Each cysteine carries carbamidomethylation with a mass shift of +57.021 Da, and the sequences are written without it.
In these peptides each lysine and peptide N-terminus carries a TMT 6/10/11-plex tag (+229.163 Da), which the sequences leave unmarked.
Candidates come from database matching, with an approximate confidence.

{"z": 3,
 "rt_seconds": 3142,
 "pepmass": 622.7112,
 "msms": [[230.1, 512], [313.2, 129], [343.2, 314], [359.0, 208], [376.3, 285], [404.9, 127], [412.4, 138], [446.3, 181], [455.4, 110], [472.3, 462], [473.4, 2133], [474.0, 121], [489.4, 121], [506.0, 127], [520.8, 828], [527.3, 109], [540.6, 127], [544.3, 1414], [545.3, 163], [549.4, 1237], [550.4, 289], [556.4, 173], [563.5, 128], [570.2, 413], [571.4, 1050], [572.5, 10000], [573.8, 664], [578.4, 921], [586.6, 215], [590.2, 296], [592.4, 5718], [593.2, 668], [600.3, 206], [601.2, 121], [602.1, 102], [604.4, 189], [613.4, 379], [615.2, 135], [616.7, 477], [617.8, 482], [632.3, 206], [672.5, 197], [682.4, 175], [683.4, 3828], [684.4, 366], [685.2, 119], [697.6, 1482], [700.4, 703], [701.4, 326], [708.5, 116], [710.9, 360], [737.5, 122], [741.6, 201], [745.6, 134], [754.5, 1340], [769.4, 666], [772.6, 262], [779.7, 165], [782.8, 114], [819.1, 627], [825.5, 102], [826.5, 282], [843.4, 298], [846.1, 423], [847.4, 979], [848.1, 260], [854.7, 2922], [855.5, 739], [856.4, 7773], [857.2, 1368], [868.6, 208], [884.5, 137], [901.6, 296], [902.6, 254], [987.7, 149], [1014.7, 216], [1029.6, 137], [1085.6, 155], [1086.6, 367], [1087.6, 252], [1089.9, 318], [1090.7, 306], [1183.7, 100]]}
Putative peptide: ESWHGKPLPK
Estimated confidence: 0.99
Molecular formula: C79[13C]12H143N18[15N]3O20; Precursor error: -0.8 ppm; Intensity explained: 31%; Bonds covered: 9 of 9; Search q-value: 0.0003; Species: Homo sapiens
Peak assignments: 376.3 is y1, 473.4 is y2, 520.8 is y5++, 549.4 is y6++, 586.6 is y3, 592.4 is b6++, 632.3 is b3, 683.4 is y4, 684.4 is y4 iso1, 697.6 is b8++, 710.9 is y8++, 754.5 is y9++, 769.4 is b4, 826.5 is b5

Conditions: Material from Homo sapiens was analysed. Sample conditions: fraction: 18. Protease for the digest: trypsin. Fragment spectra were generated by CID and measured on Orbitrap Fusion Lumos. Fragment masses are of low resolution, good to about 0.5 m/z.